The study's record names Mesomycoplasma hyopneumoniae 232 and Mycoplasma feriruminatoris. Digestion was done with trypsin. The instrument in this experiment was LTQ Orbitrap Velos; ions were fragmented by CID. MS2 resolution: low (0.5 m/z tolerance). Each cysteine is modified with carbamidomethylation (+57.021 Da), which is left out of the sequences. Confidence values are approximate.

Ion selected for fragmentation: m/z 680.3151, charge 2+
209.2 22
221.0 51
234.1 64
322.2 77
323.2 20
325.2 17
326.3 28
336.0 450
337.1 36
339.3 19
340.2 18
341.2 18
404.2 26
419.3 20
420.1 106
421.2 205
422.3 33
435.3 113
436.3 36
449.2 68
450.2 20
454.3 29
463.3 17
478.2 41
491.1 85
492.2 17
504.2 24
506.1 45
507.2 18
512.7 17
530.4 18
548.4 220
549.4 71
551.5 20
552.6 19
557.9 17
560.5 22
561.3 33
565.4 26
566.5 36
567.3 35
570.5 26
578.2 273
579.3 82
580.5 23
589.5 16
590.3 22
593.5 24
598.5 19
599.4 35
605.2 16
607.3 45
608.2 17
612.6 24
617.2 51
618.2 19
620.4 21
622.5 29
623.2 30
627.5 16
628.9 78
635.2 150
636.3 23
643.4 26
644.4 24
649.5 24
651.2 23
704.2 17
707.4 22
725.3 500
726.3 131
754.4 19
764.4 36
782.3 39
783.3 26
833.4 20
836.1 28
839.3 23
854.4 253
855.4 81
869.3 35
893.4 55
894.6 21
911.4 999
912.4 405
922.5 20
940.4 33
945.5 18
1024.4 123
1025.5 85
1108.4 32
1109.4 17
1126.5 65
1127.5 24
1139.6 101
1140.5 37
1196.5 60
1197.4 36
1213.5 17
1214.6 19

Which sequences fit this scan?
- YGDLGEFSAWSK (prob. 99%)

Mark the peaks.
m/z 234.1: y2+
m/z 420.1: y3+
m/z 491.1: y4+
m/z 578.2: y5+
m/z 725.3: y6+
m/z 854.4: y7+
m/z 911.4: y8+
m/z 1024.4: y9+
m/z 1139.6: y10+
m/z 1196.5: y11+
m/z 221.0: b2+
m/z 336.0: b3+
m/z 449.2: b4+
m/z 506.1: b5+
m/z 635.2: b6+
m/z 782.3: b7+
m/z 869.3: b8+
m/z 940.4: b9+
m/z 1126.5: b10+
m/z 1213.5: b11+
m/z 893.4: y8-H2O+
m/z 617.2: b6-H2O+
m/z 764.4: b7-H2O+
m/z 1108.4: b10-H2O+
m/z 421.2: a4+
m/z 478.2: a5+
m/z 450.2: b4+ isotope
m/z 492.2: y4+ isotope
m/z 507.2: b5+ isotope
m/z 579.3: y5+ isotope
m/z 618.2: b6-H2O+ isotope
m/z 636.3: b6+ isotope
m/z 726.3: y6+ isotope
m/z 855.4: y7+ isotope
m/z 894.6: y8-H2O+ isotope
m/z 912.4: y8+ isotope
m/z 1025.5: y9+ isotope
m/z 1109.4: b10-H2O+ isotope
m/z 1127.5: b10+ isotope
m/z 1140.5: y10+ isotope
m/z 1197.4: y11+ isotope

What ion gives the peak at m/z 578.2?
The ion y5+ accounts for m/z 578.2: the last 5 residues (SAWSK), charge 1+.

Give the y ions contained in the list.
y2, y3, y4, y5, y6, y7, y8, y9, y10 and y11.